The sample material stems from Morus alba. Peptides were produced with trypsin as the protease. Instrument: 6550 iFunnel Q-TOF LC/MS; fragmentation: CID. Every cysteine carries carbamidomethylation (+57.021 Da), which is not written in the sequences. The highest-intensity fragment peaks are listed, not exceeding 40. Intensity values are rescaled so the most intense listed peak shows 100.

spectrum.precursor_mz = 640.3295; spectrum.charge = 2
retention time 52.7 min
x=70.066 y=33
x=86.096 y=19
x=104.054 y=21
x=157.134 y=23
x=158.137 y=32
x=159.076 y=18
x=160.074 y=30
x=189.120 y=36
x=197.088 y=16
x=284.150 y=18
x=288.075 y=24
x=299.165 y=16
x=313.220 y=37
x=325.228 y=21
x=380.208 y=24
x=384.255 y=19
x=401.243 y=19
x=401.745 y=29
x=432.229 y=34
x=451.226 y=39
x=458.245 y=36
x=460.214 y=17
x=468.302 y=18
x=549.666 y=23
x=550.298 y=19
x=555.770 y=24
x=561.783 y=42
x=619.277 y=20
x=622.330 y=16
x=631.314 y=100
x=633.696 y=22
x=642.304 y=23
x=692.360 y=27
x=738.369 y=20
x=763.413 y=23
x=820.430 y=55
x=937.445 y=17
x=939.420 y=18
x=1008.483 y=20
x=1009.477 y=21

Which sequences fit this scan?
IGTGMGAAAVFER [almost certain]

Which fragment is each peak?
ion	m/z
y3	451.23
y4	550.30
y6	692.36
y7	763.41
y8	820.43
y10	1008.48
b5	460.21
prec-H2O²⁺	631.31
imm L/I	86.10
imm M	104.05
y10+i	1009.48

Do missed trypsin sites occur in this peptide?
None.

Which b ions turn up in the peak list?
b5.

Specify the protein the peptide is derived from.
acetyl-CoA C-acyltransferase (L484_017921, W9RJR4, Morus notabilis), residues 428 to 440.